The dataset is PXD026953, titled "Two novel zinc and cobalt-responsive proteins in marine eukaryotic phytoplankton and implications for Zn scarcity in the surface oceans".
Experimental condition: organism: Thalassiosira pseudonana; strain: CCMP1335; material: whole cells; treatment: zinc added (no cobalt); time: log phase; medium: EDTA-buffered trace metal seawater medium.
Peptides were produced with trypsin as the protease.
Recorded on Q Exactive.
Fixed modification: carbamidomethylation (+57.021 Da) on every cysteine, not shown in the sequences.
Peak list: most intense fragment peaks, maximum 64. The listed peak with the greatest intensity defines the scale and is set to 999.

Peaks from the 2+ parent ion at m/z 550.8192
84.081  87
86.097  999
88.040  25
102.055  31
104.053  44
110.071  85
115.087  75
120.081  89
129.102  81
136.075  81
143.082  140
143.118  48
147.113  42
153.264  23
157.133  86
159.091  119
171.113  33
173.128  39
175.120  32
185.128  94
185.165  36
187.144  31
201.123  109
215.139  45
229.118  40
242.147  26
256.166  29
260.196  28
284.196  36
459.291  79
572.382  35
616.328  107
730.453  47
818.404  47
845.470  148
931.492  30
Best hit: AALDSAIAQLK
Reliability: very strong
Other possibilities: none close
Modified residues: none; Theoretical neutral mass: 1099.6237 Da; Share of listed intensity explained: 69%; Backbone bonds with an ion: 7 of 10; Source protein: ATP synthase subunit b (THAPSDRAFT_24864, B8CCH4); Location: 197-207; Measured neutral mass: 1099.624 Da; Order not fixed by the main ion series: S5-A6, A8-Q9
Peak identities: 84.08 = imm K-NH3; 86.10 = imm L/I; 88.04 = imm D; 115.09 = a2; 129.10 = y1-H2O; 143.08 = b2; 147.11 = y1; 157.13 = AL-CO internal; 185.13 = AL internal; 201.12 = LD-CO internal; 229.12 = LD internal; 242.15 = QL internal; 256.17 = b3; 260.20 = y2; 459.29 = y4; 572.38 = y5; 730.45 = y7; 845.47 = y8
Looks chimeric with: GLIAMPDGSLK, charge 2, m/z 551.30; its peaks: 171.11 = b2; 284.20 = b3; 616.33 = y6; 818.40 = y8; 931.49 = y9